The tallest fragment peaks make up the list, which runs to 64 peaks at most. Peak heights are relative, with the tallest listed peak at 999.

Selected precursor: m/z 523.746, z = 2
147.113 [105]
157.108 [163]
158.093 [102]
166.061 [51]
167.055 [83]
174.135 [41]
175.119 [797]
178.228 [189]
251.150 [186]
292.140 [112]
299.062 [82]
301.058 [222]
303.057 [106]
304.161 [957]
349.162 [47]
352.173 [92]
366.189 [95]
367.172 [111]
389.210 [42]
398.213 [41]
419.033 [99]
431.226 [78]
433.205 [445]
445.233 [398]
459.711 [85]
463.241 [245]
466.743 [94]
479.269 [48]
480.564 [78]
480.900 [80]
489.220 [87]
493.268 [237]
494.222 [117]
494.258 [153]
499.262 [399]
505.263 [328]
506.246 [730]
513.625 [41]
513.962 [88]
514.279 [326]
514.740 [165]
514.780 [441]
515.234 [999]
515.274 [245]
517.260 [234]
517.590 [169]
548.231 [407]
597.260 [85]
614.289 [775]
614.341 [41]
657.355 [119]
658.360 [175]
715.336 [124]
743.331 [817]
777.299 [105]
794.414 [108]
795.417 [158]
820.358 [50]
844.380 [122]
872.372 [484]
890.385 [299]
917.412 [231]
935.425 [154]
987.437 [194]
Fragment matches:
175.119,y1 +R
304.161,y2 +E
433.205,y3 +E
548.231,y4 +D
777.299,y7 +GGD
890.385,y8 +L
499.262,b5
614.289,b6 +D
743.331,b7 +E
872.372,b8 +E
157.108,y1-H2O
158.093,y1-NH3
597.260,b6-NH3
715.336,a7
844.380,a8
514.740,p-H2O^2
515.234,p-NH3^2
Peptide: RLGGDDEER
Match confidence: 99%
Modified residues: none
Bond coverage: 6 of 8
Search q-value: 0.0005
Protein match: Eukaryotic translation initiation factor 3 subunit A (Eif3a, P23116)
Location: 938-946

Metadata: Taxonomy: Mus musculus. Sample details: strain: TSGFP trophoblast stem cell line; material: trophoblast stem cells; genotype: Tbl1x-3xFlag overexpression; treatment: PD0325901; dose: 3 µM; extract: anti-FLAG co-immunoprecipitation of nuclear extract, on-bead digest; method: Orbitrap Fusion Lumos. enzyme=trypsin. Spectra were acquired by HCD fragmentation.